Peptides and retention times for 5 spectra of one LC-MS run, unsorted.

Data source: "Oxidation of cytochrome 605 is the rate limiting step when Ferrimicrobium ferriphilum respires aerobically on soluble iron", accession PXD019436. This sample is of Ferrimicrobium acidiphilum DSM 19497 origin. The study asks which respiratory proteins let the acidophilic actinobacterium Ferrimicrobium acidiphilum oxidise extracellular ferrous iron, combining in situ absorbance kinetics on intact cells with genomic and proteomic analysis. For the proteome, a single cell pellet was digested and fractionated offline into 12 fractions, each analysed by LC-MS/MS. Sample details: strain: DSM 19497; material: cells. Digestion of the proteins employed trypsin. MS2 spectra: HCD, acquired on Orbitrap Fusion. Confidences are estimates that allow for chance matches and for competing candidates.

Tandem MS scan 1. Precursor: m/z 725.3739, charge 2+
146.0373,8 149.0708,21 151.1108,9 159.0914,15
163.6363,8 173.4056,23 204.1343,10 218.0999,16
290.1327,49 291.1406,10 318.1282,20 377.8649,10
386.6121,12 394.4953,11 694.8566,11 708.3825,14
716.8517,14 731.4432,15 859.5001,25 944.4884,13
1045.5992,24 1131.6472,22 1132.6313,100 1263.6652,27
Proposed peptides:
* WMSSVQAQ[+0.9840]TILGK (0.85)
* WMSSVQ[+0.9840]AQTILGK (0.10)
Same sequence; the site is what is uncertain.
Ion assignments (top candidate):
- y2, 204.1343
- y7, 731.4432
- y8, 859.5001
- y10, 1045.5992
- y11, 1132.6313
- y12, 1263.6652
- b2, 318.1282
- a2, 290.1327
- precursor-NH3++, 716.8517
- imm(W), 159.0914
tR = 36.7 min

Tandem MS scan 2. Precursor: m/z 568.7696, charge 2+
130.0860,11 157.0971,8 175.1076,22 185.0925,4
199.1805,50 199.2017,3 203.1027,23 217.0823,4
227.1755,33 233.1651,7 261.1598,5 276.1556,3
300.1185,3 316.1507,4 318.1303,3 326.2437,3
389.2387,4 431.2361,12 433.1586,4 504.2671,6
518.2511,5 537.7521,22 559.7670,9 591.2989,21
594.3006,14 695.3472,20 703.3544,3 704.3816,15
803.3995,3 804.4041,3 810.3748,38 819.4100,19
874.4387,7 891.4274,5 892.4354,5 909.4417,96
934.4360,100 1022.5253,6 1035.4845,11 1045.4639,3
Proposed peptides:
* TTDDLSDLEK (0.99)
Ion assignments:
- y2, 276.1556
- y3, 389.2387
- y4, 504.2671
- y5, 591.2989
- y6, 704.3816
- y7, 819.4100
- y8, 934.4360
- y9, 1035.4845
- y9++, 518.2511
- b2, 203.1027
- b3, 318.1303
- b4, 433.1586
- y1-NH3, 130.0860
- b2-H2O, 185.0925
- b3-H2O, 300.1185
- a2, 175.1076
- precursor-H2O++, 559.7670
- int. TD, 217.0823
- int. DLS, 316.1507
tR = 24.6 min

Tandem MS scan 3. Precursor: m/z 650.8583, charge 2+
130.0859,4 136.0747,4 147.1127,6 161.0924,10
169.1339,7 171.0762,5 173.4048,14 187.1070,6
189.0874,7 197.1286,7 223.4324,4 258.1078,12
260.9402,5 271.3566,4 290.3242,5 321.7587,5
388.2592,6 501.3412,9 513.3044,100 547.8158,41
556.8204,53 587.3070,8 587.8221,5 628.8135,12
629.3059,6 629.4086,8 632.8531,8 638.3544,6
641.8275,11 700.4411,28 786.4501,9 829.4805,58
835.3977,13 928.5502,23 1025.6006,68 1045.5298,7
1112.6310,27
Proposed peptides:
* TSSPVEAQLLQK (0.99)
Ion assignments:
- y1, 147.1127
- y3, 388.2592
- y4, 501.3412
- y6, 700.4411
- y7, 829.4805
- y8, 928.5502
- y9, 1025.6006
- y9++, 513.3044
- y10, 1112.6310
- y10++, 556.8204
- b2, 189.0874
- y1-NH3, 130.0859
- y10-H2O++, 547.8158
- b2-H2O, 171.0762
- b3-H2O, 258.1078
- a2, 161.0924
- int. PV-CO, 169.1339
- int. PV, 197.1286
- int. PVEAQL, 638.3544
tR = 27.4 min

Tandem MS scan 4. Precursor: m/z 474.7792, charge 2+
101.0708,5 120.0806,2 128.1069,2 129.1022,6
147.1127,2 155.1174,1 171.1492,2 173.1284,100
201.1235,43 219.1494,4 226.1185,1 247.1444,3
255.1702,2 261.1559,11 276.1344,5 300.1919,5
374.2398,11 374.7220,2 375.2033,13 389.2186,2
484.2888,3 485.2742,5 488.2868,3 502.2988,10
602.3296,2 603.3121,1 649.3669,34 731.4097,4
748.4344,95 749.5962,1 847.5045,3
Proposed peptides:
* TVVFQLNK (0.99)
Ion assignments:
- y1, 147.1127
- y2, 261.1559
- y3, 374.2398
- y4, 502.2988
- y5, 649.3669
- y6, 748.4344
- y6++, 374.7220
- y7, 847.5045
- b2, 201.1235
- b3, 300.1919
- y1-H2O, 129.1022
- y4-H2O, 484.2888
- y4-NH3, 485.2742
- y6-NH3, 731.4097
- a2, 173.1284
- int. VF-CO, 219.1494
- int. VF, 247.1444
- int. FQ, 276.1344
- int. VFQ, 375.2033
- int. FQL, 389.2186
- int. VFQL, 488.2868
- imm(Q), 101.0708
- imm(F), 120.0806
tR = 27.3 min

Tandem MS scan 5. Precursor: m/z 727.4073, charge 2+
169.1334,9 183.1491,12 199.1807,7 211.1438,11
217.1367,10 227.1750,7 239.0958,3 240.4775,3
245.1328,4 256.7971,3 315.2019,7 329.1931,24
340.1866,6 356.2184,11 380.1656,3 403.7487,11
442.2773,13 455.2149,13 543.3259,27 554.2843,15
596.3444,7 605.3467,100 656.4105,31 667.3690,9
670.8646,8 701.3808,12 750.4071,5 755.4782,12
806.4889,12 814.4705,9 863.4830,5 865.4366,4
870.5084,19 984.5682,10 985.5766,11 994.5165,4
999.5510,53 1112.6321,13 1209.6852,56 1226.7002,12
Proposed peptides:
* LMPIEDVLTIPGR (0.99)
Ion assignments:
- y3, 329.1931
- y4, 442.2773
- y5, 543.3259
- y6, 656.4105
- y7, 755.4782
- y8, 870.5084
- y9, 999.5510
- y10, 1112.6321
- y11, 1209.6852
- y11++, 605.3467
- y12++, 670.8646
- b2, 245.1328
- y11-H2O++, 596.3444
- a2, 217.1367
- int. PI-CO, 183.1491
- int. PI, 211.1438
- int. PIE, 340.1866
- int. PIED, 455.2149
- int. PIEDV, 554.2843
- int. PIEDVL, 667.3690
tR = 64.4 min